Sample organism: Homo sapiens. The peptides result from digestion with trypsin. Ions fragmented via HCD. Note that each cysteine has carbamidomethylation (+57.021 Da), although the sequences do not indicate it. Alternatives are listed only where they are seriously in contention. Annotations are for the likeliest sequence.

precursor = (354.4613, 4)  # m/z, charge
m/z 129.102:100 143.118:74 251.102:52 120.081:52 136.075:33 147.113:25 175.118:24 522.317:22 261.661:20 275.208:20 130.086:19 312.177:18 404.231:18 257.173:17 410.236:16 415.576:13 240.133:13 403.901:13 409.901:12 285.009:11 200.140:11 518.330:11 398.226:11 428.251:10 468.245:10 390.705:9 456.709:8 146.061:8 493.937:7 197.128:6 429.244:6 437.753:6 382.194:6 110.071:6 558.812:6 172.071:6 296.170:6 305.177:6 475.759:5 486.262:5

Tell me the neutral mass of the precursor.
1413.816 Da = 4 × (m/z − 1.00728).

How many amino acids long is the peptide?
A total of 12 residues.

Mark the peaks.
129.102 (y1-H2O+); 130.086 (y1-NH3+); 143.118 (a2+); 147.113 (y1+); 275.208 (y2+); 410.236 (b4-H2O+); 415.576 (y10+++); 428.251 (b4+); 429.244 (y7-NH3++); 437.753 (y7++); 518.330 (y4+); 558.812 (y9++)

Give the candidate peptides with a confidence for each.
GIKELNLEKDKK, 99%

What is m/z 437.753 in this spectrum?
m/z 437.753 = y7++; the last 7 residues (NLEKDKK), charge 2+.

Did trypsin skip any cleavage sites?
3, after K3, K9 and K11.